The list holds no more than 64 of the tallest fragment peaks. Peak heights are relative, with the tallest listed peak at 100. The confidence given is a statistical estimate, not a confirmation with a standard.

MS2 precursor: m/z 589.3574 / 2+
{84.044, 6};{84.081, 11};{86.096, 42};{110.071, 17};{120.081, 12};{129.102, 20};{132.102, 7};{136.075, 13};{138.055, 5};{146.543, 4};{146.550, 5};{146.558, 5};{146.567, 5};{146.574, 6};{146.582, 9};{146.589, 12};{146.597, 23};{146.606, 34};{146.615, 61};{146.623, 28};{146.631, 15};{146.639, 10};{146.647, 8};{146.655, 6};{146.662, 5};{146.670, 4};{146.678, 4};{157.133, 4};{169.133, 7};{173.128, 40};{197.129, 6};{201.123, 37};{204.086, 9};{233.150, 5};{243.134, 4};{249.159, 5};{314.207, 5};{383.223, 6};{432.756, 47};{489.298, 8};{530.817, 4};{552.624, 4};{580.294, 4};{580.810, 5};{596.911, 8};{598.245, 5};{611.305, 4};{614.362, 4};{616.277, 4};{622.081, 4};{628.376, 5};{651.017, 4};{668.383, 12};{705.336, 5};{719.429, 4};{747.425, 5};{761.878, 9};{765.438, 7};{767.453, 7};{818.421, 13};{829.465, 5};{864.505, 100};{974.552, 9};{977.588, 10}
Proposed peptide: SLLPVLRSGHV
Estimated confidence: 99%
Alternative assignments: none
Modifications: none
Bond coverage: 5 of 10
Protein match: Trifunctional purine biosynthetic protein adenosine-3 (GART, P22102)
Organism: Homo sapiens
Precursor neutral mass: 1176.700 Da
Order taken from the database: S1-L2, L6-H10
Assigned peaks: y6 = 668.383, y7 = 767.453, y8 = 864.505, y8++ = 432.756, y9 = 977.588, y9++ = 489.298, b2 = 201.123, b3 = 314.207, b10++ = 530.817, a2 = 173.128, int(PV-CO) = 169.133, int(PV) = 197.129, L/I immonium = 86.096, H immonium = 110.071

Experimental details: The sample was sourced from Homo sapiens. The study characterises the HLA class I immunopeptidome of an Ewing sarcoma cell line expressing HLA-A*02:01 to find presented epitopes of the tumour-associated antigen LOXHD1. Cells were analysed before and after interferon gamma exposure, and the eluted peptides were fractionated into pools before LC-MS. The sample: run type: fraction series; strain: SK-N-MC expressing HLA-A*02:01; material: cells; health: Ewing sarcoma; treatment: interferon gamma; dose: 100 IU/mL; time: 24 h; extract: HLA class I peptides (bb7.2 immunoprecipitation); fraction: 4. These peptides were analyzed without prior protease digestion. Tandem mass spectra were obtained on Orbitrap Fusion by means of HCD fragmentation.